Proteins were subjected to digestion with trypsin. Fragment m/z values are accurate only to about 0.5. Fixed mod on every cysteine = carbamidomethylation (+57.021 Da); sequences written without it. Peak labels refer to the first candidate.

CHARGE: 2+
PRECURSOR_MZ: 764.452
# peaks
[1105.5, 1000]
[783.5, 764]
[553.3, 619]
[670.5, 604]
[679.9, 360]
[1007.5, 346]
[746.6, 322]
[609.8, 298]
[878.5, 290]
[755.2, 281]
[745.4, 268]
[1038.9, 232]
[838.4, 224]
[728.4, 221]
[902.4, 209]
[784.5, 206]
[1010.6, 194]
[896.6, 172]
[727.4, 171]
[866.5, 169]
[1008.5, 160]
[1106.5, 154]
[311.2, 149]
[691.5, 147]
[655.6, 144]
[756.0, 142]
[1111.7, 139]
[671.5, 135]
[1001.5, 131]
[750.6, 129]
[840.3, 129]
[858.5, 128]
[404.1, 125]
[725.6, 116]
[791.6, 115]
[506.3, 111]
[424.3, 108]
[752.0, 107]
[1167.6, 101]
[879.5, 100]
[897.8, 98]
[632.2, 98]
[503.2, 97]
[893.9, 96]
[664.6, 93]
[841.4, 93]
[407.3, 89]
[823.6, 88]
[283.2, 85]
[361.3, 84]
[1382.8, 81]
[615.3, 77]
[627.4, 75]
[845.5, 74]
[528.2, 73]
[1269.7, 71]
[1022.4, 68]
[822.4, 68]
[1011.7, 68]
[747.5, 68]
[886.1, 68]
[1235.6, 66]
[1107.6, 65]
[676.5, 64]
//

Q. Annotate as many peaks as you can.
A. 361.3 (y(3) +ITK); 670.5 (y(6) +PLV); 783.5 (y(7) +L); 896.6 (y(8) +I); 1010.6 (y(9) +N); 1111.7 (y(10) +T); 664.6 (y(12)++ +SE); 632.2 (b(6)); 745.4 (b(7) +I); 858.5 (b(8) +L); 1167.6 (b(11) +PLV); 615.3 (b(6)-NH3); 727.4 (b(7)-H2O); 728.4 (b(7)-NH3); 671.5 (y(6) iso1); 784.5 (y(7) iso1); 897.8 (y(8) iso1); 1011.7 (y(9) iso1)

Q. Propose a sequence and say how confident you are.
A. SLSETNILPLVITK
Confidence in the match: 99%

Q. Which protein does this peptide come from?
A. Uncharacterized protein (A0A8W8KKI2), residues 178 to 191 (not unique: other genes encoding it, 1).